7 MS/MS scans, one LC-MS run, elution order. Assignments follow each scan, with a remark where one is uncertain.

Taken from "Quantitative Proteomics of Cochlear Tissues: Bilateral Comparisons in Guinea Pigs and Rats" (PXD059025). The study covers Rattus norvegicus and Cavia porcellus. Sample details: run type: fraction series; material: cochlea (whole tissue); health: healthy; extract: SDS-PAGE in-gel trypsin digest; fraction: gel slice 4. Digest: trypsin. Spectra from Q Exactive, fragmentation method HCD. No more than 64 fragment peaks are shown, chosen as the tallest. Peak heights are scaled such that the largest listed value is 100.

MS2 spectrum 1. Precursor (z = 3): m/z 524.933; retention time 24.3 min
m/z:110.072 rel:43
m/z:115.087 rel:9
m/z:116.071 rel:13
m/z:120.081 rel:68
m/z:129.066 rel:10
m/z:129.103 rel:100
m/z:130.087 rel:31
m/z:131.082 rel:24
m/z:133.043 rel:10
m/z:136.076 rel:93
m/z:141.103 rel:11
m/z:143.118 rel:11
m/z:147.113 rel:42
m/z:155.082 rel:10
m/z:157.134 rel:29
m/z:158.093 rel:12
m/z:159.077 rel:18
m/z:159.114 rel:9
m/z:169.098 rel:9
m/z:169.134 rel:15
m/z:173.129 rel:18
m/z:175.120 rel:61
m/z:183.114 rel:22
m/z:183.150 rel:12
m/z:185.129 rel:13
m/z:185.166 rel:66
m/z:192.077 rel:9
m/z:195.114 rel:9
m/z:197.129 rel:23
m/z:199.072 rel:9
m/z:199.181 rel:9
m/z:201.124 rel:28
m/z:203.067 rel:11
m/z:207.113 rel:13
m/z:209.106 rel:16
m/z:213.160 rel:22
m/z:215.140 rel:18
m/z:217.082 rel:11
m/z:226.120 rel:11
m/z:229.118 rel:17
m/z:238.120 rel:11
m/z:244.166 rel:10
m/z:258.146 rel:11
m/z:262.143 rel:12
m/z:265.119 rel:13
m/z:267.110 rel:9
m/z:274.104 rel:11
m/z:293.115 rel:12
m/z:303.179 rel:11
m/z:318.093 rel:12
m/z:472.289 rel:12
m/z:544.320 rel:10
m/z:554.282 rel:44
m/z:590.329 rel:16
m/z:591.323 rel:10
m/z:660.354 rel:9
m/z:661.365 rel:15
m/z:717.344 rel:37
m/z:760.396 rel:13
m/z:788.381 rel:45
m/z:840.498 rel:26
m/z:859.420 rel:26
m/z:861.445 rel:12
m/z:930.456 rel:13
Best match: IVLDSDAAAYGGHQR
Probability correct: 99%
Modified residues: none | Formula: C67H105N21O23 | Calculated mass: 1571.7692 Da | Species: Cavia porcellus
Fragment annotation:
imm. H 110.072
imm. Y 136.076
y1-NH3 158.093
y1 175.120
a2 185.166
b2 213.160
int(SDA) 274.104
y2 303.179
int(DSD) 318.093
y5 554.282
y6 717.344
y7 788.381
y8 859.420
y9 930.456

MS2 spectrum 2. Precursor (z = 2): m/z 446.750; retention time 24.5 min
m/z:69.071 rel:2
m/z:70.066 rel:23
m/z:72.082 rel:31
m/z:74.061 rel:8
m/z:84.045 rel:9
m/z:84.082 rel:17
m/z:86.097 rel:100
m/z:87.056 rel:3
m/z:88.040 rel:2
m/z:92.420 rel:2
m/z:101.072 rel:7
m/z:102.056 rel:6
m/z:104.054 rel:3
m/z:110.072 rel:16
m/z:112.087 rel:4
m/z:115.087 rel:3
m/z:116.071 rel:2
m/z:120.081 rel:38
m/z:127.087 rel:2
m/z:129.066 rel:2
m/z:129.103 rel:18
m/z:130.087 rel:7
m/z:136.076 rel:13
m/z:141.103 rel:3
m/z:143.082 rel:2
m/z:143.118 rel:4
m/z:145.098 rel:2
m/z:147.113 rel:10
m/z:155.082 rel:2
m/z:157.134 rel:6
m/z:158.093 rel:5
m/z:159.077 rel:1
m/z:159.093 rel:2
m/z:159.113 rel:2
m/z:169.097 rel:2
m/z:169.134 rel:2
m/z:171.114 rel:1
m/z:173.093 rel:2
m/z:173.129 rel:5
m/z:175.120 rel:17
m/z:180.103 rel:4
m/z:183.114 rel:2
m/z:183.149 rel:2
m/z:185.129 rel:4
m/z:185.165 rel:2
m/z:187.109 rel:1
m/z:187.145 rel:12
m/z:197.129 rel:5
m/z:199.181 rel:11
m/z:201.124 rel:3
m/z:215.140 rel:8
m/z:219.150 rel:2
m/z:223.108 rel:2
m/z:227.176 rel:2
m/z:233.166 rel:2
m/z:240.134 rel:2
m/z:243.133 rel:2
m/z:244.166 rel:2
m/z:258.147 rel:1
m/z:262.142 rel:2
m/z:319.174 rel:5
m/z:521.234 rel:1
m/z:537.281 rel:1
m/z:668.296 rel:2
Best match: TLFVAGER
Probability correct: 75%
Next best: something unlisted (prob. 25%)
Fragment annotation:
imm. V 72.082
a1 74.061
imm. E-H2O 84.045
imm. L/I 86.097
int(AG-CO) 101.072
imm. E 102.056
imm. R-NH3 112.087
imm. F 120.081
int(AG) 129.066
int(VA-CO) 143.118
y1-NH3 158.093
int(VA) 171.114
y1 175.120
a2 187.145
b2-H2O 197.129
b2 215.140

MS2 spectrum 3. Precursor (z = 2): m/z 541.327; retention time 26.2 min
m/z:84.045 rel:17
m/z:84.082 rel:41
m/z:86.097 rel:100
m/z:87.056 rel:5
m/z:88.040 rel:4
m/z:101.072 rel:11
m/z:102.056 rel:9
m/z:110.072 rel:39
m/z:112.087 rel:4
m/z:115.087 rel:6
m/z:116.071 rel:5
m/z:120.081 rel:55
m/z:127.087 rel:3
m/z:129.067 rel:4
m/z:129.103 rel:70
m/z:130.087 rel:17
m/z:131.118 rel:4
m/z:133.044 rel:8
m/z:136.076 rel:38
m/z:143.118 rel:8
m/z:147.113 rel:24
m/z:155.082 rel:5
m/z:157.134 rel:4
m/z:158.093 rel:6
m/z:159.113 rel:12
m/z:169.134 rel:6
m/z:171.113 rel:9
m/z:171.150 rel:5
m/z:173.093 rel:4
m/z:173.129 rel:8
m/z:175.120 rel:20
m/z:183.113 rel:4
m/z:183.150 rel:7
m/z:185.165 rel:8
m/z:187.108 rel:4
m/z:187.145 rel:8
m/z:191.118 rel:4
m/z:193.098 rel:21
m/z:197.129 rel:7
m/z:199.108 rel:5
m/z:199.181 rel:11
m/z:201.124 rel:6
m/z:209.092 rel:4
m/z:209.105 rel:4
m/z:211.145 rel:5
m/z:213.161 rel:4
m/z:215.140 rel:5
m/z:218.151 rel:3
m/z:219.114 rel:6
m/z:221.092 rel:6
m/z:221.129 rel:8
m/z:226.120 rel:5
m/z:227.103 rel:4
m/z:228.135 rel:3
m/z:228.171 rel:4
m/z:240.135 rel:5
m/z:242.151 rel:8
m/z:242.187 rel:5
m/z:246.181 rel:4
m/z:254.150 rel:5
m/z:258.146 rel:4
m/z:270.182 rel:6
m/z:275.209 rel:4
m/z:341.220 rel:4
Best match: GYFAVAVVKK
Probability correct: 90%
Modified residues: none | Formula: C53H84N12O12 | Calculated mass: 1080.6332 Da | Species: Cavia porcellus
Fragment annotation:
imm. K-NH3 84.082
imm. F 120.081
y1-H2O 129.103
y1-NH3 130.087
imm. Y 136.076
y1 147.113
a2 193.098
b2 221.092
int(AVA) 242.151
int(VAV) 270.182
y2 275.209
int(AVAV) 341.220

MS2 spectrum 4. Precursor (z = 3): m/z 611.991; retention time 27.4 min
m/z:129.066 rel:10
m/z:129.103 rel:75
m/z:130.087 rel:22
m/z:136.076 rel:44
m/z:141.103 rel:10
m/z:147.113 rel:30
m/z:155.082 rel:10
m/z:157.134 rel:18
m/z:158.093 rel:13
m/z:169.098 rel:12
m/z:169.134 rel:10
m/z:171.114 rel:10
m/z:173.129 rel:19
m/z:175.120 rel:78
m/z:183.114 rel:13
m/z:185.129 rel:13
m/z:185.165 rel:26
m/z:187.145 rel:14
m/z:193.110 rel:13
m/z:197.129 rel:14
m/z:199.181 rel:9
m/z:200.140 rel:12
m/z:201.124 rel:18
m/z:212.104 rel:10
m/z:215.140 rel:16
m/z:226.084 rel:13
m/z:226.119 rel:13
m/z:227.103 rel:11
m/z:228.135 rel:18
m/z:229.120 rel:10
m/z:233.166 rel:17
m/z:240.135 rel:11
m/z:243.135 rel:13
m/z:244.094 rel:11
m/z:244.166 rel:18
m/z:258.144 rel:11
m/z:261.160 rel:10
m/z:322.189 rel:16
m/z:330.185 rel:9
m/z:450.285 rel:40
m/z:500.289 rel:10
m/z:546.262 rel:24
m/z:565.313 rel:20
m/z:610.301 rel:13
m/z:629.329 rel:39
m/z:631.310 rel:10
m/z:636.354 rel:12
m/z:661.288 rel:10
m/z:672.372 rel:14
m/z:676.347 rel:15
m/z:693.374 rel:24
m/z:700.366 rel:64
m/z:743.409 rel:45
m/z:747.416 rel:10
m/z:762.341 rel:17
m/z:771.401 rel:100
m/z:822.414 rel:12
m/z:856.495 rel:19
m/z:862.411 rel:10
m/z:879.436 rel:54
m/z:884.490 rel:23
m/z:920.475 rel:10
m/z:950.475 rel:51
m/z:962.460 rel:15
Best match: TRELEAALAGEQDKFR
Probability correct: 99%
Modified residues: none | Formula: C78H128N24O27 | Calculated mass: 1832.9381 Da | Species: Cavia porcellus
Fragment annotation:
int(AG) 129.066
int(AL-CO) 157.134
y1-NH3 158.093
y1 175.120
int(AL) 185.129
int(EL-CO) 215.140
int(EL) 243.135
int(QD) 244.094
y2 322.189
y3 450.285
b4 500.289
y4 565.313
b5 629.329
a6 672.372
y5-NH3 676.347
y5 693.374
b6 700.366
a7 743.409
b7 771.401
y6 822.414
a8 856.495
y7-NH3 862.411
y7 879.436
b8 884.490
y8 950.475

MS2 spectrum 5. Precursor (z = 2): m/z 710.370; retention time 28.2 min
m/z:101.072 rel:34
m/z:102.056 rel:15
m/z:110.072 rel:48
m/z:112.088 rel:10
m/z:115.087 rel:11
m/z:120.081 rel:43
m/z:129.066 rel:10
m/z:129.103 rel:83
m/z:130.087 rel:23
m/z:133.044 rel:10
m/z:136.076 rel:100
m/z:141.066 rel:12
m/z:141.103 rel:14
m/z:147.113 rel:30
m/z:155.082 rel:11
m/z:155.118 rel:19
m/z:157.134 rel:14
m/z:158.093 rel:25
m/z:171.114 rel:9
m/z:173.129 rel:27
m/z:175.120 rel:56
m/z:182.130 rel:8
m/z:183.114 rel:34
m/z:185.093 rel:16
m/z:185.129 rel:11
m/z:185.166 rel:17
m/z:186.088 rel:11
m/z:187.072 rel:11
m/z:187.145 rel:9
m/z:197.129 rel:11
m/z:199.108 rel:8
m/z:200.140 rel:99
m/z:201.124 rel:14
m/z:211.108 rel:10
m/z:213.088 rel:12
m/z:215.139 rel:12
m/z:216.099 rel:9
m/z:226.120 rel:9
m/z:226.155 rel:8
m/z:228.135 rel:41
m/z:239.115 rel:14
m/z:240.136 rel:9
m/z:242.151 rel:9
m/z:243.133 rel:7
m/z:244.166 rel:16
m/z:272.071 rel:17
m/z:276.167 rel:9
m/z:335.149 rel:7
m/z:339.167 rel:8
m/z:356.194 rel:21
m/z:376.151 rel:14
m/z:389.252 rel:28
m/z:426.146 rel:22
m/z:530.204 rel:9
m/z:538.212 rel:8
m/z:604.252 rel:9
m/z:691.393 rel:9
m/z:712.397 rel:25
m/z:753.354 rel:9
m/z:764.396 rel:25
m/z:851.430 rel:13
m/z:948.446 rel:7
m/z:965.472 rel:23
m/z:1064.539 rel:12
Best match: NIQVNSPYDITR
Probability correct: 99%
Modified residues: none | Formula: C61H98N18O21 | Calculated mass: 1418.7154 Da | Species: Cavia porcellus
Fragment annotation:
imm. Q 101.072
imm. R-NH3 112.088
imm. Y 136.076
y1-NH3 158.093
y1 175.120
a2 200.140
b2-NH3 211.108
b2 228.135
y2 276.167
b3-NH3 339.167
b3 356.194
int(PYD) 376.151
y3 389.252
y6 764.396
y7 851.430
y8-NH3 948.446
y8 965.472
y9 1064.539

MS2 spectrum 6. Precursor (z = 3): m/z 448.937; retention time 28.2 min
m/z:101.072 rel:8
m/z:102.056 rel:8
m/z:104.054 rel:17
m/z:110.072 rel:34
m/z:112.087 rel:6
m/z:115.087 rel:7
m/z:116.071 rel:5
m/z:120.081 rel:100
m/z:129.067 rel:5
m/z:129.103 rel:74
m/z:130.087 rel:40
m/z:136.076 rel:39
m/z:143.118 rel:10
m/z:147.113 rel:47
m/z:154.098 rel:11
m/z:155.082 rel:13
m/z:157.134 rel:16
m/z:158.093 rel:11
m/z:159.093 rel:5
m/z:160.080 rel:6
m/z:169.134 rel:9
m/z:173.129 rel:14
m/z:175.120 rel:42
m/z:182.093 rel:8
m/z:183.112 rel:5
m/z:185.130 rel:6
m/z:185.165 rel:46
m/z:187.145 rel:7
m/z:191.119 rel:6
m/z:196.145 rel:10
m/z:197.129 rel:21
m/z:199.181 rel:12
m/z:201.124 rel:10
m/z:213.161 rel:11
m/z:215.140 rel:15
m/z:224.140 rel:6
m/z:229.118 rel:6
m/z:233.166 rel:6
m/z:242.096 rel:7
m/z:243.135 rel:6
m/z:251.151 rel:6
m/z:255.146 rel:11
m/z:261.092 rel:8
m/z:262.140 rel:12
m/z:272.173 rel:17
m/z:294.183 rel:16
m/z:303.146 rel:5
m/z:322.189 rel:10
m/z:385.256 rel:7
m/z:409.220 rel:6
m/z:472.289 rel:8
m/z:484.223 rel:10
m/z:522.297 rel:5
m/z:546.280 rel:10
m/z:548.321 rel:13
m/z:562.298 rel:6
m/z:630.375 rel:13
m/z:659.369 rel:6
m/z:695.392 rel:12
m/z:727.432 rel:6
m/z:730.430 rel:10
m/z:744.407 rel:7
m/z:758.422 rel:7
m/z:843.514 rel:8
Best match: VILEYRPVIDK
Probability correct: 90%
Modified residues: none | Formula: C63H105N15O17 | Calculated mass: 1343.7813 Da | Species: Cavia porcellus
Fragment annotation:
imm. E 102.056
imm. R-NH3 112.087
y1-H2O 129.103
y1-NH3 130.087
imm. Y 136.076
y1 147.113
a2 185.165
b2 213.161
y2 262.140
int(LEYR) 562.298
y6 727.432

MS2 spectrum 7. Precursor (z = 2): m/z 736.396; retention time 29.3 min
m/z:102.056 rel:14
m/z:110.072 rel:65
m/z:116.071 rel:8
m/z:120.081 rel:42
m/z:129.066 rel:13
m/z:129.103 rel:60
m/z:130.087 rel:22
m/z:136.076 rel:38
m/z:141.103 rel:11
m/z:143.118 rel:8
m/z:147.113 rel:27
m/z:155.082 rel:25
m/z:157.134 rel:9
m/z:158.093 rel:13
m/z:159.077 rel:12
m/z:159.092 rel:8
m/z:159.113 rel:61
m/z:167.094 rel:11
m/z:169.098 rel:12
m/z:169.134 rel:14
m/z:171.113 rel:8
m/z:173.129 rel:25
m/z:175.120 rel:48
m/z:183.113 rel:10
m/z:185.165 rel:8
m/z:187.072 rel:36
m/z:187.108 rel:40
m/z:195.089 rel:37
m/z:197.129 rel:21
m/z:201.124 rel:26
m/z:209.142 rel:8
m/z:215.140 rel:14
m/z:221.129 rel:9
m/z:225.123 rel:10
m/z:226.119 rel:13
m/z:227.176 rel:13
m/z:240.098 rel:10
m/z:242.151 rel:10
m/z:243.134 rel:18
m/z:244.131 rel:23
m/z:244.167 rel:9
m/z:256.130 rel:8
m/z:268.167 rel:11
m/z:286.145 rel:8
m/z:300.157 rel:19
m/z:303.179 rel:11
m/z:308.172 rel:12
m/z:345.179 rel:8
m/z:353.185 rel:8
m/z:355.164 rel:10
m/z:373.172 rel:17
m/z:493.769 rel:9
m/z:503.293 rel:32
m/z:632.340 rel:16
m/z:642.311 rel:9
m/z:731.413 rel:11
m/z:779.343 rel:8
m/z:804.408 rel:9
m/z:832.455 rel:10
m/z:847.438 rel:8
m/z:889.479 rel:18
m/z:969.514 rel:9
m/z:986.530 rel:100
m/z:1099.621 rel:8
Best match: SVGELPGTVESLQR
Probability correct: 99%
Modified residues: none | Formula: C62H106N18O23 | Calculated mass: 1470.7678 Da | Species: Cavia porcellus
Fragment annotation:
imm. E 102.056
y1-NH3 158.093
a2 159.113
b2-H2O 169.098
y1 175.120
b2 187.108
b3-H2O 226.119
b3 244.131
int(PGT) 256.130
int(LPG) 268.167
int(GEL) 300.157
y2 303.179
a4 345.179
b4-H2O 355.164
b4 373.172
y9++ 493.769
y4 503.293
y5 632.340
y6 731.413
y7 832.455
y8 889.479
y9-NH3 969.514
y9 986.530
y10 1099.621